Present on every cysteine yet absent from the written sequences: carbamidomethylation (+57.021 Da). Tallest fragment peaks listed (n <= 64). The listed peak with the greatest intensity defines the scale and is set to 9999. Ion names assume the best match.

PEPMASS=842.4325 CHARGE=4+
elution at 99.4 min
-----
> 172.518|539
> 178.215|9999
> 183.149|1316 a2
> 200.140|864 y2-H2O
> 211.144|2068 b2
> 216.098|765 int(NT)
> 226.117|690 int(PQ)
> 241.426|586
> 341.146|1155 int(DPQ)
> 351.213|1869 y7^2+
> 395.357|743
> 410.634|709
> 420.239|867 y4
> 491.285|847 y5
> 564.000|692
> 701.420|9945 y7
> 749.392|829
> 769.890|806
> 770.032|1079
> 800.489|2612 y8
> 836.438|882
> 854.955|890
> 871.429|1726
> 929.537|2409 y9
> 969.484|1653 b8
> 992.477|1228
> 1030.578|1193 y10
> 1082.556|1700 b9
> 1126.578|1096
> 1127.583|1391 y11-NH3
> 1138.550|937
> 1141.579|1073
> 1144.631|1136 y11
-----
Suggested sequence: LPPTLCTWLK[+114.0429]AMDPQDLQNTEVPIATTAK (0.90)
Explained intensity: 58%
Cleavages seen: 10 of 28
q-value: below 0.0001
Source protein: Rab3 GTPase-activating protein non-catalytic subunit (RAB3GAP2, Q9H2M9)
Location: 1331-1359
Species: Homo sapiens
Neutral mass: 3365.701 Da
Order not fixed by the main ion series: L1-P2, P3-W8, K10-Q18, P23-I24, T26-K29

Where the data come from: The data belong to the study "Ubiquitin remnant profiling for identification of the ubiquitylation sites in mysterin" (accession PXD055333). organism=Homo sapiens. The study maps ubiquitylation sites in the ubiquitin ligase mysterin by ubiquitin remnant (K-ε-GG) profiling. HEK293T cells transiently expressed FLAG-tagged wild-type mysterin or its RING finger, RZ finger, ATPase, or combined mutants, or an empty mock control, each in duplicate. The sample: strain: HEK293T; material: cells; genotype: mysterin RING finger mutant (H4014N) overexpression; extract: K-ε-GG ubiquitin remnant peptide enrichment. For digestion, trypsin was used. Note that the data were acquired on Orbitrap Fusion Lumos with HCD fragmentation.